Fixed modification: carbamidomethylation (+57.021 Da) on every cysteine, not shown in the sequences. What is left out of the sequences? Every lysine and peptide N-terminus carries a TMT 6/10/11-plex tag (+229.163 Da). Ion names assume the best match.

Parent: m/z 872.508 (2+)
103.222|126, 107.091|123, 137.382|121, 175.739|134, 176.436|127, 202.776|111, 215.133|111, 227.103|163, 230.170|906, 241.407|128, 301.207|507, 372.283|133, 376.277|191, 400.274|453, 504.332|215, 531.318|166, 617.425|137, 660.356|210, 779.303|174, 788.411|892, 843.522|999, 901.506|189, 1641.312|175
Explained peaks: 376.277 y1, 504.332 y2, 617.425 y3, 843.522 y5, 301.207 b1, 400.274 b2, 531.318 b3, 660.356 b4, 788.411 b5, 901.506 b6, 372.283 a2, 227.103 int. PE, 230.170 intact tag
Peptide: AVMEQIPEIQK (confident, 99%)
Calculated mass: 1743.0006 Da
Share of listed intensity explained: 80%
Cleavages seen: 9 of 10
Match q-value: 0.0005
Measured neutral mass: 1743.001 Da

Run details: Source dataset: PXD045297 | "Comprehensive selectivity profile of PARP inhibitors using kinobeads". The biological material was derived from Homo sapiens. Conditions of this sample: material: lysate mix of HEK293, K-562, HepG2 cells and placenta; method: kinobeads pull-down, TMT labelled. Proteins were digested with trypsin.